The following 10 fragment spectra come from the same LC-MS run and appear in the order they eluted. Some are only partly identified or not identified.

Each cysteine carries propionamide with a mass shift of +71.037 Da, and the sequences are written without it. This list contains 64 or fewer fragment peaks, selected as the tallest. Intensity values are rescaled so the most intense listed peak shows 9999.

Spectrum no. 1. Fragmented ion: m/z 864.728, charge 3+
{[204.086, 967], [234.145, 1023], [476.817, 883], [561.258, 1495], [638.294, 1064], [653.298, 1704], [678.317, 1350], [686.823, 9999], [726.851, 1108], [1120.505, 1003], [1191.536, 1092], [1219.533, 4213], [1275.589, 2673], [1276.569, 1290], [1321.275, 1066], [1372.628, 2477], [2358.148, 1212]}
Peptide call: AGASHAGTPDGPEAPPGPDASPDASFSK isolated at M+1, probability 60%; else other, probability 40%
Precursor neutral mass: 2591.162 Da (M+1 peak)
What each peak is: {"y2": 234.15, "y11^2": 561.26, "y13": 1275.59, "y13^2": 638.29, "y14": 1372.63, "y14^2": 686.82, "b8": 653.30, "b14": 1219.53, "y14-NH3^2": 678.32, "a14": 1191.54}

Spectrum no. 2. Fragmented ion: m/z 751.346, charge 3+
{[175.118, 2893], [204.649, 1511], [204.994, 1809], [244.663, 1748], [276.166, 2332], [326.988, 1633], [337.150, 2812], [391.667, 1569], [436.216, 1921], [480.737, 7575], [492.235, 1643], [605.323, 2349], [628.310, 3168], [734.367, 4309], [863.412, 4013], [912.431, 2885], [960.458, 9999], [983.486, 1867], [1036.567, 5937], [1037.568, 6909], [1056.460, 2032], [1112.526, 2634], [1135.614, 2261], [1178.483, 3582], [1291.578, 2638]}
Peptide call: VSDM[+15.9949]EEDKLDLPEEEITSR isolated at M+1, probability 90%
Modified residues: oxidation on M4
Backbone bonds with an ion: 6 of 18
Source protein: Neurobeachin like 1 (NBEAL1, G3N3Y1)
Location: 1884-1902
Precursor neutral mass: 2251.016 Da (M+1 peak)
Residues the ladder does not order: V1-D10, E15-S18
What each peak is: {"y1": 175.12, "y5": 605.32, "y6": 734.37, "y7": 863.41, "y8": 960.46, "y8^2": 480.74, "b10": 1178.48, "b11": 1291.58}

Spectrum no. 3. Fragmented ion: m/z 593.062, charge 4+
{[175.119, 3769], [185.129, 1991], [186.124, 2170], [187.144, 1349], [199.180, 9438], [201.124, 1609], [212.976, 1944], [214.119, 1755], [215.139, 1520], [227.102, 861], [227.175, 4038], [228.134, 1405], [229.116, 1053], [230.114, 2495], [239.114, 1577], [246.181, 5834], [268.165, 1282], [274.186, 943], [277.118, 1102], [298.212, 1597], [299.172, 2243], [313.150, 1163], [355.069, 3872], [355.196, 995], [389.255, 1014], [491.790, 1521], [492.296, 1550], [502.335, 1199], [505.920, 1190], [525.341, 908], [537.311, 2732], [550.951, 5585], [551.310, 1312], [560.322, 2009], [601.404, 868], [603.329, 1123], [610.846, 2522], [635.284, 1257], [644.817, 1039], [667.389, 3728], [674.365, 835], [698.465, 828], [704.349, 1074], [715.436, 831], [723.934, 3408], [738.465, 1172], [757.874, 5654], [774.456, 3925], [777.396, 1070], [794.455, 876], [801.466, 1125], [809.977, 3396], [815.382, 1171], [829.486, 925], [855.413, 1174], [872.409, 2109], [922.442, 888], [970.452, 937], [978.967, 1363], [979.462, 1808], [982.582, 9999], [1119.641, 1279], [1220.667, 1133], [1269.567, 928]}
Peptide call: LIAINVNDPEASKFHDIEDVK isolated at M+2, probability 99%
Modified residues: none
Backbone bonds with an ion: 10 of 20
Source protein: inorganic diphosphatase (PPA2, A0A3Q1LXA8)
Location: 212-232
Precursor neutral mass: 2368.219 Da (M+2 peak)
Residues the ladder does not order: P9-F14, H15-D16, I17-D19, V20-K21
What each peak is: {"y2": 246.18, "y5": 603.33, "y7": 855.41, "y13^2": 757.87, "y14^2": 815.38, "y15^2": 872.41, "y17^2": 978.97, "b2": 227.18, "b3": 298.21, "b5": 525.34, "b7": 738.47, "y17-NH3^2": 970.45, "b13-H2O^2": 674.37, "a2": 199.18, "int. AIN": 299.17, "y17^2 13C": 979.46}

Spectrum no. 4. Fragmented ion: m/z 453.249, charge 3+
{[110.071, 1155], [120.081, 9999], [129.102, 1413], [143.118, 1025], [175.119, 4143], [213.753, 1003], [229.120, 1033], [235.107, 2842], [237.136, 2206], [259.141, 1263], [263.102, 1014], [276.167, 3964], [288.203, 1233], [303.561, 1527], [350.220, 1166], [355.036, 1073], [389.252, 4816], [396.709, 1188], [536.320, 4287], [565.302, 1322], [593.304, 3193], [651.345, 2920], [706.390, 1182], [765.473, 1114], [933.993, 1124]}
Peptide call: VHIADGLDFITR isolated at M+1, probability 99%
Modified residues: none
Backbone bonds with an ion: 8 of 11
Source protein: eEF1A lysine and N-terminal methyltransferase (METTL13, A5PK19)
Location: 548-559
Precursor neutral mass: 1356.725 Da (M+1 peak)
Residues the ladder does not order: V1-H2, A4-G6
What each peak is: {"y1": 175.12, "y2": 276.17, "y3": 389.25, "y4": 536.32, "y5": 651.35, "b2": 237.14, "b3": 350.22, "b6": 593.30, "b7": 706.39, "y2-NH3": 259.14, "int. LD": 229.12, "int. DF-CO": 235.11, "int. DF": 263.10, "imm(H)": 110.07, "imm(F)": 120.08}

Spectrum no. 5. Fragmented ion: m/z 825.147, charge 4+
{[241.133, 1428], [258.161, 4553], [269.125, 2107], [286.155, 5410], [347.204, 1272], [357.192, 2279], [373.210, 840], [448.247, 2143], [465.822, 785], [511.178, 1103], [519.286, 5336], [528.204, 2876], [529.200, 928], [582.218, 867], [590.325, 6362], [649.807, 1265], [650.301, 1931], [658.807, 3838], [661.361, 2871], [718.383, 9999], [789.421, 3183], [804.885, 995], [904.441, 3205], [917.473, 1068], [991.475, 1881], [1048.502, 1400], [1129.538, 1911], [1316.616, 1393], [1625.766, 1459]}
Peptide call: WVAPFTSGDKIGCFALSEPGNGSDAGAAATTAR isolated at M+1, probability 90%
Modified residues: only the fixed ones
Backbone bonds with an ion: 13 of 32
Source protein: Short-chain specific acyl-CoA dehydrogenase, mitochondrial (ACADS, Q3ZBF6)
Location: 139-171
Precursor neutral mass: 3296.559 Da (M+1 peak)
Residues the ladder does not order: W1-V2, P4-E18, P19-N21, T31-R33
What each peak is: {"y3": 347.20, "y4": 448.25, "y5": 519.29, "y6": 590.33, "y7": 661.36, "y8": 718.38, "y9": 789.42, "y10": 904.44, "y11": 991.48, "y12": 1048.50, "y15": 1316.62, "y15^2": 658.81, "b2": 286.16, "b3": 357.19, "y15-H2O^2": 649.81, "y15-NH3^2": 650.30, "a2": 258.16, "int. PGN": 269.13, "int. PGNGSD": 528.20}

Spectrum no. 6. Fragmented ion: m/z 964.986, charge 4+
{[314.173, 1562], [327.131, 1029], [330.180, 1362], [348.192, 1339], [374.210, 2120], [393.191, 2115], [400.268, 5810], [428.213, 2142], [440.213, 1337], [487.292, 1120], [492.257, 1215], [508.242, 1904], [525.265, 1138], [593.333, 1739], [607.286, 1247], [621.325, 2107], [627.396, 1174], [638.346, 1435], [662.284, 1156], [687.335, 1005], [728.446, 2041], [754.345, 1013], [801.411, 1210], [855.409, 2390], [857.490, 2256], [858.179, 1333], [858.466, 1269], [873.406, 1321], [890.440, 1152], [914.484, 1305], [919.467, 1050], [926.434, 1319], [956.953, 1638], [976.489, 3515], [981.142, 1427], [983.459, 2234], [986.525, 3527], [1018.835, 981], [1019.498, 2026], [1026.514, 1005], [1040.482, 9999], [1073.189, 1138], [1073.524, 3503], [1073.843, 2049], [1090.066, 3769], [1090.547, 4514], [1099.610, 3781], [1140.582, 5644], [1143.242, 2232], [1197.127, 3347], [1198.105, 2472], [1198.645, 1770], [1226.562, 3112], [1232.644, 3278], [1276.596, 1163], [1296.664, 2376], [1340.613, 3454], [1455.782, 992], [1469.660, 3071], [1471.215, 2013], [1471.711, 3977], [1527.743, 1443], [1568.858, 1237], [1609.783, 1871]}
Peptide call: VVDNPIYLSDM[+15.9949]GAALTGAESHELQEVLEETNIPKR isolated at M+2, probability 99%
Modified residues: oxidation on M11
Backbone bonds with an ion: 19 of 34
Source protein: Lon protease homolog, mitochondrial (LONP1, Q59HJ6)
Location: 325-359
Precursor neutral mass: 3855.915 Da (M+2 peak)
Residues the ladder does not order: V1-D3, S9-M11, G12-A13, G17-E22, Q24-V26, N31-I32, P33-R35
What each peak is: {"y3": 400.27, "y5": 627.40, "y6": 728.45, "y7": 857.49, "y8": 986.53, "y9": 1099.61, "y12": 1455.78, "y13": 1568.86, "y19^2": 1090.07, "y20^2": 1140.58, "y21^2": 1197.13, "y22^2": 1232.64, "y24^2": 1296.66, "y27^2": 1471.22, "y27^3": 981.14, "y28^2": 1527.74, "y28^3": 1018.84, "y29^3": 1073.19, "y31^3": 1143.24, "b3": 314.17, "b4": 428.21, "b5": 525.27, "b6": 638.35, "b7": 801.41, "b8": 914.48, "b5-NH3": 508.24, "b6-NH3": 621.33, "int. DNP": 327.13, "int. DNPI": 440.21, "int. PIYL": 487.29, "y29^3 13C": 1073.52, "y27^2 13C": 1471.71}

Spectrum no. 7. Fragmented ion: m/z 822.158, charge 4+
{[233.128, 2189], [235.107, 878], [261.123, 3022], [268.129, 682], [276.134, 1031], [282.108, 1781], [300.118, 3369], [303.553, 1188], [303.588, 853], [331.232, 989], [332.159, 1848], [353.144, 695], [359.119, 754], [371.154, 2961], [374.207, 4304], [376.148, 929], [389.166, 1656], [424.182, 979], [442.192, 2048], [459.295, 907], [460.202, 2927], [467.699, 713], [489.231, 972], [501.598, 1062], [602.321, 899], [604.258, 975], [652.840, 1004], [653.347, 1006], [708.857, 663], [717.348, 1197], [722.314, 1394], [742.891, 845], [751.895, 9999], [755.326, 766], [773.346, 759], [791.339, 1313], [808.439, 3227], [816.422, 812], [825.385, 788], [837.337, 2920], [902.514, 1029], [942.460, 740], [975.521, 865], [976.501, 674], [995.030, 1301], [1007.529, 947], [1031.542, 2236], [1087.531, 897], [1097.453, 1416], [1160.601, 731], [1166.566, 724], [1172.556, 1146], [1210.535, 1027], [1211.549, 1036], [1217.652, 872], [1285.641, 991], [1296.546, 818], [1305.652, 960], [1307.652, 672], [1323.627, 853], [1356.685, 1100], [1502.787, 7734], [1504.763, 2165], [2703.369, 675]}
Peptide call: DTTAAPYAFQDDPYLIPTSSVESHSFLLAK isolated at M+1, probability 90%
Modified residues: none
Backbone bonds with an ion: 10 of 29
Source protein: Small ribosomal subunit protein mS39 (PTCD3, Q2KI62)
Location: 81-110
Precursor neutral mass: 3284.603 Da (M+1 peak)
Residues the ladder does not order: D1-A4, P6-D12, P13-L15, P17-T18, S20-V21, S23-L27, L28-K30
What each peak is: {"y3": 331.23, "y8": 902.51, "y9": 1031.54, "y11": 1217.65, "y12^2": 652.84, "y14": 1502.79, "y14^2": 751.90, "y14^3": 501.60, "y15^2": 808.44, "y18^2": 995.03, "y25^3": 942.46, "b4": 389.17, "b5": 460.20, "b12": 1296.55, "y14-H2O^2": 742.89, "b3-H2O": 300.12, "b4-H2O": 371.15, "b5-H2O": 442.19, "b8-H2O": 773.35, "int. PY-CO": 233.13, "int. YA": 235.11, "int. PY": 261.12, "int. FQ": 276.13, "int. APY": 332.16, "int. QDD": 359.12, "int. PYL": 374.21, "int. DPY": 376.15, "int. DPYL": 489.23, "int. PYAFQD": 722.31, "y12^2 13C": 653.35}

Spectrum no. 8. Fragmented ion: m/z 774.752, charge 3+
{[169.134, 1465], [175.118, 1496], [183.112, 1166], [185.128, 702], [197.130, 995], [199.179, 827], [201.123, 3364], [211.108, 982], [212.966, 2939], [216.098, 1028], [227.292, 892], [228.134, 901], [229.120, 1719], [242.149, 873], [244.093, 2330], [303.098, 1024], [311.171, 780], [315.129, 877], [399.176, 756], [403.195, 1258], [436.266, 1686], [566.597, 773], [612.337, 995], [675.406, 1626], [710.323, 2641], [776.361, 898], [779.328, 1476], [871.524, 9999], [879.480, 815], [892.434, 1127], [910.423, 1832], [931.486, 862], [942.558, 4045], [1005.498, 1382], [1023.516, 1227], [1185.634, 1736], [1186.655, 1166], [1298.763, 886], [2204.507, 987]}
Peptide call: EVGYSGFGLLLNEAPVNTSLIK isolated at M+1, probability 90%
Modified residues: none
Backbone bonds with an ion: 7 of 21
Source protein: Neurobeachin like 1 (NBEAL1, G3N3Y1)
Location: 1211-1232
Precursor neutral mass: 2321.234 Da (M+1 peak)
Residues the ladder does not order: E1-V2, G3-L9, N12-E13, P15-V16, N17-K22
What each peak is: {"y6": 675.41, "y8": 871.52, "y8^2": 436.27, "y9": 942.56, "y11": 1185.63, "b2": 229.12, "b9": 910.42, "b10": 1023.52, "b2-H2O": 211.11, "b8-H2O": 779.33, "b9-H2O": 892.43, "b10-H2O": 1005.50, "a2": 201.12, "int. PV-CO": 169.13, "int. PV": 197.13, "int. NT": 216.10, "int. LN": 228.13, "int. NE": 244.09, "int. PVN": 311.17, "int. NEA": 315.13, "int. PVNTSL": 612.34}

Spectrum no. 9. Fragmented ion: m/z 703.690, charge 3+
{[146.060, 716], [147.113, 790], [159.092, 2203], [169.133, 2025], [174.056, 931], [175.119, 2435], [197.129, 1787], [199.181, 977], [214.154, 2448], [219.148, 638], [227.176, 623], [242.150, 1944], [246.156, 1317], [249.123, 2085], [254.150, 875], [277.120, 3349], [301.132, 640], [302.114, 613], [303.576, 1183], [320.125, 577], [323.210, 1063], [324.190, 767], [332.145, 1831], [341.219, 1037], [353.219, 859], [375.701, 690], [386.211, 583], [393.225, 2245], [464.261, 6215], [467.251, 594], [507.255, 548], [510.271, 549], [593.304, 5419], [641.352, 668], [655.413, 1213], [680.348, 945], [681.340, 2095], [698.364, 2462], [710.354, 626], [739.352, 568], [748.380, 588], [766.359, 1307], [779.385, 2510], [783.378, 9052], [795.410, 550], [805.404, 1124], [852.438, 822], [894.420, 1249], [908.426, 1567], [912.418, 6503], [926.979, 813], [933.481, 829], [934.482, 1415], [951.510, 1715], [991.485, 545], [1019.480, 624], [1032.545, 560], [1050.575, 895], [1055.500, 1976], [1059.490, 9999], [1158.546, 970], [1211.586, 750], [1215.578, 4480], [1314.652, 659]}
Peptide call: QIVWNGPVGVFEW[+3.9949]EAFAR, probability 90%
Modified residues: oxidation to kynurenine on W13
Backbone bonds with an ion: 14 of 17
Precursor neutral mass: 2108.048 Da
Residues the ladder does not order: Q1-I2, W4-G6
What each peak is: {"y1": 175.12, "y2": 246.16, "y3": 393.23, "y4": 464.26, "y5": 593.30, "y6": 783.38, "y7": 912.42, "y8": 1059.49, "y9": 1158.55, "y10": 1215.58, "y11": 1314.65, "b2": 242.15, "b3": 341.22, "b6": 698.36, "b7": 795.41, "b9": 951.51, "b10": 1050.58, "y6-NH3": 766.36, "y7-H2O": 894.42, "b3-H2O": 323.21, "b3-NH3": 324.19, "b4-NH3": 510.27, "b6-H2O": 680.35, "b6-NH3": 681.34, "b9-NH3": 934.48, "a2": 214.15, "int. PV-CO": 169.13, "int. PV": 197.13, "int. FE-CO": 249.12, "int. GPV": 254.15, "int. FE": 277.12, "int. WN": 301.13, "int. EW[+3.9949]-H2O": 302.11, "int. EW[+3.9949]": 320.13, "int. PVGV": 353.22, "imm(W)": 159.09}

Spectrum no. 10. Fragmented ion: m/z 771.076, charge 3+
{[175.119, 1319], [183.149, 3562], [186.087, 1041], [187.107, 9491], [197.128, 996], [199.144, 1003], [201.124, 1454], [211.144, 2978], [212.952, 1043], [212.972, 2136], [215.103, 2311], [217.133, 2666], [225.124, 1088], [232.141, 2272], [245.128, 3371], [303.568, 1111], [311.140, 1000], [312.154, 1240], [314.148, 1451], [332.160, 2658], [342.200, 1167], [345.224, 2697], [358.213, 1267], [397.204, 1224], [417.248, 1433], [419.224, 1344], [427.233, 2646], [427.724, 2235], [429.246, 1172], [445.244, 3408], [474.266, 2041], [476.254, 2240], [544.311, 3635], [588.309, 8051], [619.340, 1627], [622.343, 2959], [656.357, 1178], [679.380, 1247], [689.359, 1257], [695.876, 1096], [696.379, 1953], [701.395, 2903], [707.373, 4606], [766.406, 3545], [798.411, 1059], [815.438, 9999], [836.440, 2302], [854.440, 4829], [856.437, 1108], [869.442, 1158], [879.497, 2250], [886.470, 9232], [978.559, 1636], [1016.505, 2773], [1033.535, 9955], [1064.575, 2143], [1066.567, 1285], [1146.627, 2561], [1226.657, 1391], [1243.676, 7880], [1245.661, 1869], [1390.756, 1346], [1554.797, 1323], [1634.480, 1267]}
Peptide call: DVPFSIVYFPLFANLNELGR, probability 99%
Modified residues: none
Backbone bonds with an ion: 14 of 19
Source protein: Mitochondrial glutamate carrier 1 (SLC25A22, Q08DK4)
Location: 197-216
Precursor neutral mass: 2310.206 Da
Residues the ladder does not order: D1-V2, F4-Y8
What each peak is: {"y1": 175.12, "y2": 232.14, "y3": 345.22, "y4": 474.27, "y5": 588.31, "y6": 701.40, "y7": 815.44, "y8": 886.47, "y9": 1033.54, "y10": 1146.63, "y11": 1243.68, "y11^2": 622.34, "y12": 1390.76, "y12^2": 695.88, "b2": 215.10, "b3": 312.15, "y7-NH3": 798.41, "y8-NH3": 869.44, "y9-NH3": 1016.51, "y11-NH3": 1226.66, "a2": 187.11, "int. PL-CO": 183.15, "int. AN": 186.09, "int. VP": 197.13, "int. SI": 201.12, "int. PL": 211.14, "int. PF-CO": 217.13, "int. PF": 245.13, "int. YF": 311.14, "int. PFS-H2O": 314.15, "int. PFS": 332.16, "int. FPL": 358.21, "int. PFSI": 445.24, "int. PFSIV": 544.31, "int. PFSIVY": 707.37}

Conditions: This one is from Bos taurus. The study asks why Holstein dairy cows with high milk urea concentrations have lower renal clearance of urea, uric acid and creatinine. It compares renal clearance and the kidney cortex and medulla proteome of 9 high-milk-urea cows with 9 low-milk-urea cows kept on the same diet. Digestion protease: trypsin. Source instrument: Q Exactive HF.